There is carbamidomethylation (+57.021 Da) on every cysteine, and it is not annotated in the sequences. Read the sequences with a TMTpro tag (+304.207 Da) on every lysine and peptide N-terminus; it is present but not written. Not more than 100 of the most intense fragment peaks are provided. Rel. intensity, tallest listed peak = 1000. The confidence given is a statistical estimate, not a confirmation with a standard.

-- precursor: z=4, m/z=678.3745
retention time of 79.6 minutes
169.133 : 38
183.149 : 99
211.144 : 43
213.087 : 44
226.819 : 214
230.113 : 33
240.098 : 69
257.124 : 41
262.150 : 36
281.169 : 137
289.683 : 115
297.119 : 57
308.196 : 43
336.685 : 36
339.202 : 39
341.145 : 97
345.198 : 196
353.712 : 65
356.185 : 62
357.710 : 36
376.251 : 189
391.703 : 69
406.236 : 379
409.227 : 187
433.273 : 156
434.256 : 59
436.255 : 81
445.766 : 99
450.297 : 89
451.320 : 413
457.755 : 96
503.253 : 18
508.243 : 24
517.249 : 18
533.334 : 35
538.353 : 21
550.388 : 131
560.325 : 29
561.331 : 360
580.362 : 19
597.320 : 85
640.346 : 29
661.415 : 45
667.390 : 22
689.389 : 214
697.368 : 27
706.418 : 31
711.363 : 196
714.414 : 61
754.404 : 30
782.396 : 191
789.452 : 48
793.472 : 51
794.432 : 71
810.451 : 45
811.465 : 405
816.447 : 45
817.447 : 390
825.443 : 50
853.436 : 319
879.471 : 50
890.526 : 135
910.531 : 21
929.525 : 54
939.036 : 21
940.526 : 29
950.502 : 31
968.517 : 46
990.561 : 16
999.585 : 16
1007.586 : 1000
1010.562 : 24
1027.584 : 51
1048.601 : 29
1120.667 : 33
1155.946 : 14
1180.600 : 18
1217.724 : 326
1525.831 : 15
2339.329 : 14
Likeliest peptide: EYNAAPPLQGFGISAPDQVK
Conf.: 99%
Close rivals: none
PTMs: only the fixed ones
Formula: C111[13C]14H194N26[15N]4O36
Calculated mass: 2709.4623 Da
Error: +2.4 ppm
Share of listed intensity explained: 27%
Bond coverage: 10 of 19
Observed mass: 2709.469 Da
Stretches of unproven order: P6-I13, S14-A15, D17-Q18
Peak annotations: {"451.32": "y1+", "853.44": "b5+", "711.36": "b3+", "782.40": "b4+", "890.53": "y5+", "550.39": "y2+", "445.77": "y5++", "341.15": "internal-PDQ", "597.32": "b2+", "436.26": "internal-PPLQ", "434.26": "b1+", "929.53": "y15++", "793.47": "y4+", "825.44": "a5+", "661.42": "y3-NH3+", "308.20": "internal-PPL", "257.12": "internal-NAA", "339.20": "internal-PLQ", "754.40": "a4+", "1048.60": "y7+", "640.35": "internal-PPLQGF"}

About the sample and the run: Digested with trypsin. Tandem mass spectra were obtained on Orbitrap Fusion Lumos.